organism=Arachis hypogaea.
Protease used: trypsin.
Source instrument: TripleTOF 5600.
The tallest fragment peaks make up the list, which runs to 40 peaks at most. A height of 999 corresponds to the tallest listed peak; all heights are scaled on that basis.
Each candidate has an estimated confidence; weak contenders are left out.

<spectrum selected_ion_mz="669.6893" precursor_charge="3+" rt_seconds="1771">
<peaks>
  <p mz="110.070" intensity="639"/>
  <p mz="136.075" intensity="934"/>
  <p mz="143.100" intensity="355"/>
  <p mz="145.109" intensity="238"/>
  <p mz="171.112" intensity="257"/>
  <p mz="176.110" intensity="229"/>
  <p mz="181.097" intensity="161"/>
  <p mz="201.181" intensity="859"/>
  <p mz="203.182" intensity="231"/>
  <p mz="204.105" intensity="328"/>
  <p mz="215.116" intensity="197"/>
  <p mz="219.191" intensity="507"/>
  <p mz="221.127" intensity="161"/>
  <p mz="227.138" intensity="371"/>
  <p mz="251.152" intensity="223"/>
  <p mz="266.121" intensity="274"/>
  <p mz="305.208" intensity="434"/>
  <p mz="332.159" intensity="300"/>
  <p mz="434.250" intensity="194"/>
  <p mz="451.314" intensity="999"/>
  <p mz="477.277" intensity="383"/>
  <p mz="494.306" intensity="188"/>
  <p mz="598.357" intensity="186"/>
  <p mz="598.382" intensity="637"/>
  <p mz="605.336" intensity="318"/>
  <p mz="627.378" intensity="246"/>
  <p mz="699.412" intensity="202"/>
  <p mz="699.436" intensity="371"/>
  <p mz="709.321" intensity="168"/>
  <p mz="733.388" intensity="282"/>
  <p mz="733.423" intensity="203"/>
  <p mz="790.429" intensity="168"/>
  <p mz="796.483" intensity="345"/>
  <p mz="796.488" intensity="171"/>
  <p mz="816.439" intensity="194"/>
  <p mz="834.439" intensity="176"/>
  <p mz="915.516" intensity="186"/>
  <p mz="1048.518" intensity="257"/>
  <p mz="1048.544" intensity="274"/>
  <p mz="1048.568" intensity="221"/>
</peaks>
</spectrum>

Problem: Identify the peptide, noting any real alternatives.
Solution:
  (+42.01)-ALLHQQTVDYPTFK(+304.21) 99%

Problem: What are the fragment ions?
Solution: 451.314 = y1; 136.075 = imm. Y; 110.070 = imm. H; 598.382 = y2; 305.208 = tag ion; 477.277 = b4; 227.138 = b2; 699.436 = y3; 605.336 = b5; 733.388 = b6; 266.121 = HQ internal; 1048.544 = b9; 816.439 = b7-H2O; 915.516 = b8-H2O; 834.439 = b7; 796.488 = y4